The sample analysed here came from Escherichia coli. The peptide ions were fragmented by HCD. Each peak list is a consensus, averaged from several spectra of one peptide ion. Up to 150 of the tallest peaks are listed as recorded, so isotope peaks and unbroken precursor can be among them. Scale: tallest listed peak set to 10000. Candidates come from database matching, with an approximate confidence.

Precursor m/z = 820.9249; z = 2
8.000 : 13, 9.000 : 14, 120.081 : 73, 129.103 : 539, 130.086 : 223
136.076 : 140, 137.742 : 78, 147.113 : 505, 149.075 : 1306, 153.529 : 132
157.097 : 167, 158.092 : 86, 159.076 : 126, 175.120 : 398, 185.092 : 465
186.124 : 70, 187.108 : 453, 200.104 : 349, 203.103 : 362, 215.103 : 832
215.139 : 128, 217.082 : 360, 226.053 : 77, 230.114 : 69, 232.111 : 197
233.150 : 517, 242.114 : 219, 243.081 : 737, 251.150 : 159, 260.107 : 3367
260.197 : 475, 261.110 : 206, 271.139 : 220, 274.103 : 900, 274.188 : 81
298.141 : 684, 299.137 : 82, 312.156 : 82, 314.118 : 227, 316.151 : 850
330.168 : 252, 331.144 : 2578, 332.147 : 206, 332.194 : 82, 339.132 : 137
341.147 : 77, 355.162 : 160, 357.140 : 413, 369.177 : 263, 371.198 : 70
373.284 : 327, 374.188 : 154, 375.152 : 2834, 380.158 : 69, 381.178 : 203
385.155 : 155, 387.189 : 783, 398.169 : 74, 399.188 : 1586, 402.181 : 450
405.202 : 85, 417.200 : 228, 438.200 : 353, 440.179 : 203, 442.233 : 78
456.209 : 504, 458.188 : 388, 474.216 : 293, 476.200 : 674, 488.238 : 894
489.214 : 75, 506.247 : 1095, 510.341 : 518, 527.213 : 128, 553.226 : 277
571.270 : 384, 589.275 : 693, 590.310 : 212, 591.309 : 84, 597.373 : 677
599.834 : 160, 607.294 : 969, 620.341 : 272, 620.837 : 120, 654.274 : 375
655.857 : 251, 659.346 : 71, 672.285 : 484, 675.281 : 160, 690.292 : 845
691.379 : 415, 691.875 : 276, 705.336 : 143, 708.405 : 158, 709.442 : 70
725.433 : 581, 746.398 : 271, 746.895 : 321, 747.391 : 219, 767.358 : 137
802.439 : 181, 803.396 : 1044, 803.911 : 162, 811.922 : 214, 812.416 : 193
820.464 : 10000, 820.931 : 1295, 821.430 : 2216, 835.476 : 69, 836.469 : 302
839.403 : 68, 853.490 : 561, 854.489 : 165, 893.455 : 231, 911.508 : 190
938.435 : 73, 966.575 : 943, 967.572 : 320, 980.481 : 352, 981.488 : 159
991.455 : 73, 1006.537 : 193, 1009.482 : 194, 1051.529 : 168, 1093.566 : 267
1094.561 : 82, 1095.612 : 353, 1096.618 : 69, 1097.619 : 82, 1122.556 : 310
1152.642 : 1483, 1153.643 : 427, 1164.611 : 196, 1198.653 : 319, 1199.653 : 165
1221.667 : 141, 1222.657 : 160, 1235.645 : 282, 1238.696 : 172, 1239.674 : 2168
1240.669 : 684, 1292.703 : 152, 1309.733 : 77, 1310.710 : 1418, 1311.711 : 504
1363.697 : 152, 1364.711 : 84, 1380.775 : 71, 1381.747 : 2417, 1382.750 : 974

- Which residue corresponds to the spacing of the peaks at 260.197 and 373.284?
  The distance between the peaks is 113.087, which fits the residue mass of leucine or isoleucine (L/I), 113.084.

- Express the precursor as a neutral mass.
  Result 1639.835 Da; calc: (m/z − 1.00728) × 2.

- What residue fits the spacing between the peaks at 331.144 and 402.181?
  The residue mass of alanine (A) is 71.037, which matches the gap of 71.037.

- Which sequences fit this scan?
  {"MQAASGQ[Deamidated]LQQSHLLK": "99%"}

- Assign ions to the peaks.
  y1-H2O = 129.103 | y1-NH3 = 130.086 | y1 = 147.113 | int AS = 159.076 | int QA = 200.104 | int AAS = 230.114 | a2 = 232.111 | b2-NH3 = 243.081 | int HL = 251.150 | b2 = 260.107 | y2 = 260.197 | b2 isotope = 261.110 | int QAA = 271.139 | int SGQ[Deamidated] = 274.103 | b3-NH3 = 314.118 | b3 = 331.144 | b3 isotope = 332.147 | int Q[Deamidated]LQ = 371.198 | y3 = 373.284 | a4 = 374.188 | b4-NH3 = 385.155 | int SGQ[Deamidated]L = 387.189 | b4 = 402.181 | b5 = 489.214 | y4 = 510.341 | y5 = 597.373 | y11²⁺ = 620.341 | y11²⁺ isotope = 620.837 | y12²⁺ = 655.857 | b7 = 675.281 | y13²⁺ = 691.379 | y13²⁺ isotope = 691.875 | y6-NH3 = 708.405 | y6 = 725.433 | y14-H2O²⁺ = 746.398 | y14-NH3²⁺ = 746.895 | y14-NH3²⁺ isotope = 747.391 | precursor-H2O²⁺ = 811.922 | precursor-H2O²⁺ isotope = 812.416 | precursor²⁺ = 820.931 | precursor²⁺ isotope = 821.430 | y7-H2O = 835.476 | y7-NH3 = 836.469 | y7 = 853.490 | y7 isotope = 854.489 | y8 = 966.575 | y8 isotope = 967.572 | y9 = 1095.612 | y9 isotope = 1096.618 | y9 2nd isotope = 1097.619 | y10 = 1152.642 | y10 isotope = 1153.643 | y11-H2O = 1221.667 | y11-NH3 = 1222.657 | y11 = 1239.674 | y11 isotope = 1240.669 | y12-H2O = 1292.703 | y12 = 1310.710 | y12 isotope = 1311.711 | y13 = 1381.747 | y13 isotope = 1382.750